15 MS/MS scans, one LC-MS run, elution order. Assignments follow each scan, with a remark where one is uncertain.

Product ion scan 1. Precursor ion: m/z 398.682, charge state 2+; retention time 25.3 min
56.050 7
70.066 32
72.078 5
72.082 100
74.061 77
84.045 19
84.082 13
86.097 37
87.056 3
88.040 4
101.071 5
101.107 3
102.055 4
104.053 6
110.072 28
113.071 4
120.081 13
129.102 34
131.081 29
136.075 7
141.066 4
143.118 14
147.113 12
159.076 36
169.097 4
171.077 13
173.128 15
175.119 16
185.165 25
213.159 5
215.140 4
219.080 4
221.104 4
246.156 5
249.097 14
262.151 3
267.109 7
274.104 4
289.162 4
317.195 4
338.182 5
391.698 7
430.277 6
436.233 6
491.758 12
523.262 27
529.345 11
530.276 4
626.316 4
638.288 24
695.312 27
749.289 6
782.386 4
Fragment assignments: 74.061 a1, 87.056 immonium N, 88.040 immonium D, 120.081 immonium F, 131.081 a2, 141.066 b2-H2O, 159.076 b2, 175.119 y1, 274.104 b3, 289.162 y2, 436.233 y3, 523.262 y4, 638.288 y5, 695.312 y6
Ranking:
1. TGDSFNR (0.95)
Modifications: none
Order not shown by the fragments: none

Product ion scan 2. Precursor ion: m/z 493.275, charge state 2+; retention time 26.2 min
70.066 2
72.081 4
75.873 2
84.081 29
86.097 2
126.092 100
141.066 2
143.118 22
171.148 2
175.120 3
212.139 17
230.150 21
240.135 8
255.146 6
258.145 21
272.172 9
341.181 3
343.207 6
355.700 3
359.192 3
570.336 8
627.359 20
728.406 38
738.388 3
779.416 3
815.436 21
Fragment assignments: 70.066 immonium P, 86.097 immonium L/I, 175.120 y1, 230.150 a3, 240.135 b3-H2O, 258.145 b3, 341.181 b4-H2O, 355.700 y6-H2O++, 359.192 b4, 627.359 y5, 728.406 y6
Ranking:
1. SGLTQIPNR (0.45)
2. SGLTQINPR (0.15)
The peaks leave doubt about the order of one residue pair.

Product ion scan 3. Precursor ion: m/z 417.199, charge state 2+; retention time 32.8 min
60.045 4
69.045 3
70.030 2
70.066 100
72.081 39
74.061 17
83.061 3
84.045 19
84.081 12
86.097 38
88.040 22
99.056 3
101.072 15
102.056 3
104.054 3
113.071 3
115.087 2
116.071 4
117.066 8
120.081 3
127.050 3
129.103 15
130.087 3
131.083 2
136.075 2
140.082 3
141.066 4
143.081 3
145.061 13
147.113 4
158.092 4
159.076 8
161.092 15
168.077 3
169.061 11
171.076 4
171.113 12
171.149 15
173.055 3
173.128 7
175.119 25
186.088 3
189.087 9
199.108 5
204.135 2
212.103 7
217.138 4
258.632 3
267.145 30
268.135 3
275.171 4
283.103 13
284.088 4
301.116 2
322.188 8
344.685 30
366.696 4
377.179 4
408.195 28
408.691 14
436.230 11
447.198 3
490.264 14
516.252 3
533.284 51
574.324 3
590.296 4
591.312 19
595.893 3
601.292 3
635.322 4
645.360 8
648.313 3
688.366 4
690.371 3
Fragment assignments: 70.066 immonium P, 84.045 immonium Q-NH3, 88.040 immonium D, 101.072 a1, 120.081 immonium F, 145.061 int GD-CO, 158.092 a2, 168.077 b2-H2O, 169.061 b2-NH3, 173.055 int GD, 175.119 y1, 186.088 b2, 212.103 int PN, 258.632 y4-NH3++, 267.145 y4++, 283.103 b3-H2O, 284.088 b3-NH3, 301.116 b3, 322.188 y2, 408.195 precursor-H2O++, 436.230 y3, 533.284 y4, 648.313 y5
Ranking:
1. QGDPNFR (0.80)

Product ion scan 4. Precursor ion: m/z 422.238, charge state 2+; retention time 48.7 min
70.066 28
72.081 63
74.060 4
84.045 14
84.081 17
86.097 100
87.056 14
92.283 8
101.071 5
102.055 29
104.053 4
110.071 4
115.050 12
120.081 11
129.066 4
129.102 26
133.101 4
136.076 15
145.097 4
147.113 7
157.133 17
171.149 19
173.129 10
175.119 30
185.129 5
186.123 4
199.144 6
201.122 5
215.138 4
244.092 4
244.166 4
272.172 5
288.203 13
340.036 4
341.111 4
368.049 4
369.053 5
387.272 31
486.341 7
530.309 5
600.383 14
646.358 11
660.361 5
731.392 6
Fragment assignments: 72.081 immonium V, 84.045 immonium E-H2O, 86.097 immonium L/I, 87.056 a2, 102.055 immonium E, 115.050 b2, 171.149 int VV-CO, 175.119 y1, 199.144 int VV, 244.092 b3, 288.203 y2, 341.111 b4-NH3, 387.272 y3, 486.341 y4, 600.383 y5
Ranking:
1. GGENVVIR (0.95)
Modifications: none
Order not shown by the fragments: none

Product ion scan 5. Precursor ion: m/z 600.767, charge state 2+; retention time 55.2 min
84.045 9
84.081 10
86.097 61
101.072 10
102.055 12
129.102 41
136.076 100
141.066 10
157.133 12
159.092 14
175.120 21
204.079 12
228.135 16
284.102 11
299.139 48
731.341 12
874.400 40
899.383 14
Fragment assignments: no ion series assigned
Ranking: none found

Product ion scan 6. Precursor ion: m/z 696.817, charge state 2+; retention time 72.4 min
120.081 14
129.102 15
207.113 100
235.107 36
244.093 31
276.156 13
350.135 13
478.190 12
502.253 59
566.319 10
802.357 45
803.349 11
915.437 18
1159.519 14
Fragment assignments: 120.081 immonium F, 129.102 y1-H2O, 207.113 a2, 235.107 b2, 244.093 int DQ, 350.135 b3, 478.190 b4, 915.437 y7
Ranking:
1. YADQYTFLEDK (0.75)

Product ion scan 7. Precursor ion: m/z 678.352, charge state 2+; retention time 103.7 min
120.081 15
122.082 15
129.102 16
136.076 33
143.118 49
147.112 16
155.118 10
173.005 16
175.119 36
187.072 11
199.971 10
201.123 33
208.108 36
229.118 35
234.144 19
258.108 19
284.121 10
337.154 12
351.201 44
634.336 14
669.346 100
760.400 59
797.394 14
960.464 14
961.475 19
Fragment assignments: no ion series assigned
Ranking: none found

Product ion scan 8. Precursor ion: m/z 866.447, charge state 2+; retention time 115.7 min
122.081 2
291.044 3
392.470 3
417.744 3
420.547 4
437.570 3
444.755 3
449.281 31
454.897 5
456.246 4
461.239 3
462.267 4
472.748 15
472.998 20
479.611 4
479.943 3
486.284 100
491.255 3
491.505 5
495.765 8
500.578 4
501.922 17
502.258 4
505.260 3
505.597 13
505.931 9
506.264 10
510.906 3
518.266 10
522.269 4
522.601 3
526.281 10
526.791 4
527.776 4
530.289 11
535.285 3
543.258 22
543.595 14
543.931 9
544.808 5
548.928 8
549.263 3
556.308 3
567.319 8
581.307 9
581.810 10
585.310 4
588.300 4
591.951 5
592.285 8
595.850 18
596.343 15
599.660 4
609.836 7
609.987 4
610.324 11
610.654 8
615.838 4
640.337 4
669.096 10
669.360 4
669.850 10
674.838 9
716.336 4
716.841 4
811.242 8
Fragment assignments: no ion series assigned
Ranking: unknown

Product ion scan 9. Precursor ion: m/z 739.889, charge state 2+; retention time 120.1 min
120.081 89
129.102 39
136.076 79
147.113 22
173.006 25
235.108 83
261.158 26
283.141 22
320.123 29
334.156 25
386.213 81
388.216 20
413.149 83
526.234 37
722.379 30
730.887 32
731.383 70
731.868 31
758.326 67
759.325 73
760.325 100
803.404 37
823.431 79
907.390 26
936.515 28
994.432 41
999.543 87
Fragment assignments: 129.102 y1-H2O, 136.076 immonium Y, 147.113 y1, 261.158 y2, 283.141 b3, 413.149 b4-NH3, 526.234 b5-NH3, 722.379 y7, 730.887 precursor-H2O++, 823.431 y8, 936.515 y9
Ranking:
1. QGPM[Oxidation]LLTGYGALNK (0.90)
Modifications: oxidation on M4
Order not shown by the fragments: Q1-P3, M4-L5, G8-L12

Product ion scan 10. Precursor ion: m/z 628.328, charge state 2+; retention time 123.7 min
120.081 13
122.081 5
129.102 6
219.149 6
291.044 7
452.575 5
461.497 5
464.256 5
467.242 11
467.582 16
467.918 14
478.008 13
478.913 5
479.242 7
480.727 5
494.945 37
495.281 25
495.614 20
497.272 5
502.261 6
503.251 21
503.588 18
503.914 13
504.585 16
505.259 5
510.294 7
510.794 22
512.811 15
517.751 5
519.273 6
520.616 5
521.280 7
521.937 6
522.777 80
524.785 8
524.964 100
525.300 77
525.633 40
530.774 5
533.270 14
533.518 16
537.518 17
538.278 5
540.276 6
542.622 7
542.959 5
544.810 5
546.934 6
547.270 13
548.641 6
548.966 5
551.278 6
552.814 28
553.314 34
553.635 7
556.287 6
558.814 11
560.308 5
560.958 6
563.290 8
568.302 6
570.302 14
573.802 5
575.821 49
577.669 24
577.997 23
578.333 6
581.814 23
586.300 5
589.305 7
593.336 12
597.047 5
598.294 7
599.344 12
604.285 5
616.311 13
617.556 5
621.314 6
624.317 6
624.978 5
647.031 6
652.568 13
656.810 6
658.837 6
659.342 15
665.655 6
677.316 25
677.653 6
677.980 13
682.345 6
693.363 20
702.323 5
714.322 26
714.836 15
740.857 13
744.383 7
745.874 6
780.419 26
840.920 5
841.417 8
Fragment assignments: no ion series assigned
Ranking: unidentified

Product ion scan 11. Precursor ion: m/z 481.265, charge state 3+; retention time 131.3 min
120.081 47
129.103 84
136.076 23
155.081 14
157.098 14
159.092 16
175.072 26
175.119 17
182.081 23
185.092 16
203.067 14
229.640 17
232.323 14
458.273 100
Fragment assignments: 157.098 int PS-CO, 159.092 immonium W, 175.072 a2, 175.119 y1, 185.092 int PS, 203.067 b2, 229.640 y4++, 458.273 y4
Ranking:
1. DSSGKPWILPSVR (0.70)

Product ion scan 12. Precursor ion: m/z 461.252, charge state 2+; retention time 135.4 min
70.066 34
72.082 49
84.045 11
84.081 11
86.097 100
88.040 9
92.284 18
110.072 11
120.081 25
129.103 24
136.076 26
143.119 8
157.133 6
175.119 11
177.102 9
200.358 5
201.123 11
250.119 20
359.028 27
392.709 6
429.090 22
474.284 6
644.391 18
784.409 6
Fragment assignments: no ion series assigned
Ranking: none found

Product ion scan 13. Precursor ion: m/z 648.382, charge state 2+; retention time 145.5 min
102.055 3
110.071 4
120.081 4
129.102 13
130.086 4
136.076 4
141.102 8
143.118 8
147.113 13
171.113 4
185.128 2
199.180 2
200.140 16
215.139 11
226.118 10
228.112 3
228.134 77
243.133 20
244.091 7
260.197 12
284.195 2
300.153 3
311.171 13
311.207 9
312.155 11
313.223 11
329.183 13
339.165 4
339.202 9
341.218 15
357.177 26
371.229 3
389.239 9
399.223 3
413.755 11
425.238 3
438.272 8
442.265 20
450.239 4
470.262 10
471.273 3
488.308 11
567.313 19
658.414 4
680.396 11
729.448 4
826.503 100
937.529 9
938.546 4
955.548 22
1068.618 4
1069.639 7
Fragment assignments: 102.055 immonium E, 129.102 y1-H2O, 130.086 y1-NH3, 143.118 int GI-CO, 147.113 y1, 171.113 int GI, 200.140 a3, 215.139 int LE-CO, 226.118 int PAG, 228.134 b3, 243.133 int LE, 260.197 y2, 284.195 int GIL, 313.223 a4, 339.202 int PAGI, 341.218 b4, 371.229 y3-H2O, 389.239 y3, 399.223 int GIVE, 413.755 y8++, 438.272 int PAGIV, 442.265 a5, 470.262 b5, 488.308 y4, 567.313 b6, 658.414 y6, 729.448 y7, 826.503 y8, 937.529 y9-H2O, 955.548 y9
Ranking:
1. GGILEPAGIVEIK (0.99)
Modifications: none
Order not shown by the fragments: G1-I3, G8-I9

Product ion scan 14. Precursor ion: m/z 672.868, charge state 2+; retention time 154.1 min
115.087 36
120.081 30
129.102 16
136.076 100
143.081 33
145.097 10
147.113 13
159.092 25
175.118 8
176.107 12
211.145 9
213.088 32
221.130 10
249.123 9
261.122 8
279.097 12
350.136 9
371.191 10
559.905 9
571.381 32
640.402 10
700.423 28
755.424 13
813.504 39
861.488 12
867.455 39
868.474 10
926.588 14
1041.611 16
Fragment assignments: no ion series assigned
Ranking: unassigned

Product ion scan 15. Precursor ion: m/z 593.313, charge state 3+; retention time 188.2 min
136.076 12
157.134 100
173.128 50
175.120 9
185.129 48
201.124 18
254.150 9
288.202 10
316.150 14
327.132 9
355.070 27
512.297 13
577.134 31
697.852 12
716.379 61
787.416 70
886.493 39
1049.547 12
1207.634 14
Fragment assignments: no ion series assigned
Ranking: no confident match

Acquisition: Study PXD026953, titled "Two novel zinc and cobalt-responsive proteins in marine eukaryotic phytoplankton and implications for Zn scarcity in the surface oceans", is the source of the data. Sample details: organism: Thalassiosira pseudonana; strain: CCMP1335; material: whole cells; treatment: zinc added (no cobalt); time: log phase; medium: EDTA-buffered trace metal seawater medium. Peptides were generated by digestion with trypsin. The instrument in this experiment was Q Exactive.